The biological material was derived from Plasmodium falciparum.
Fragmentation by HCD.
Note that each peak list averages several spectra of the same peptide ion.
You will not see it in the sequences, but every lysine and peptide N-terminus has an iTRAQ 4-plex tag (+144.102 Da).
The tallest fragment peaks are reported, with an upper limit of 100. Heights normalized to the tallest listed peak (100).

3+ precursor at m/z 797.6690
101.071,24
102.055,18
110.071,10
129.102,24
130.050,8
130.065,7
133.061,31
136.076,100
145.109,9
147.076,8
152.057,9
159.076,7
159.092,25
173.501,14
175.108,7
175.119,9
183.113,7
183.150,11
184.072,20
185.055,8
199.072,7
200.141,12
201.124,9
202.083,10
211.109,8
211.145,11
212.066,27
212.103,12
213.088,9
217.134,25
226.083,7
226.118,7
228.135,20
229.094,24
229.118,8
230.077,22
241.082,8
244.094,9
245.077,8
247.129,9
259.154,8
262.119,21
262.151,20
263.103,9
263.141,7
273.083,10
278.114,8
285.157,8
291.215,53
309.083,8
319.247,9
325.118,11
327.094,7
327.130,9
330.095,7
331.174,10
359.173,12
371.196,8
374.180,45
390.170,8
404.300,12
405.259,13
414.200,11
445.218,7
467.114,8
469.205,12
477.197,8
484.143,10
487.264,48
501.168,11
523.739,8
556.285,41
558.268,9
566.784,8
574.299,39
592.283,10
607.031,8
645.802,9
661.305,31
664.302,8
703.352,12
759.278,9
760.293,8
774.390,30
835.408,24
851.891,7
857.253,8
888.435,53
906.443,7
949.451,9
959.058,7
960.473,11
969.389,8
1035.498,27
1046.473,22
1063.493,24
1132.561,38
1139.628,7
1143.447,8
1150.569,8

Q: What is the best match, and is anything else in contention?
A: NDLSFNNNPFNLS[+79.9663]FNS[+79.9663]SR, probability 95%

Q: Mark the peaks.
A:
175.119,y(1)
262.151,y(2)
857.253,y(6)
259.154,b(1)
374.180,b(2)
487.264,b(3)
574.299,b(4)
835.408,b(6)
949.451,b(7)
1063.493,b(8)
331.174,y(3)-H3PO4
445.218,y(4)-H3PO4
592.283,y(5)-H3PO4
759.278,y(6)-H3PO4
556.285,b(4)-H2O
703.352,b(5)-H2O
1046.473,b(8)-NH3
1035.498,a(8)
359.173,internal NPF
145.109,tag ion
760.293,y(6)-H3PO4 13C

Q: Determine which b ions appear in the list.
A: b1, b2, b3, b4, b6, b7 and b8.

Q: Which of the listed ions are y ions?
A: y1, y2 and y6.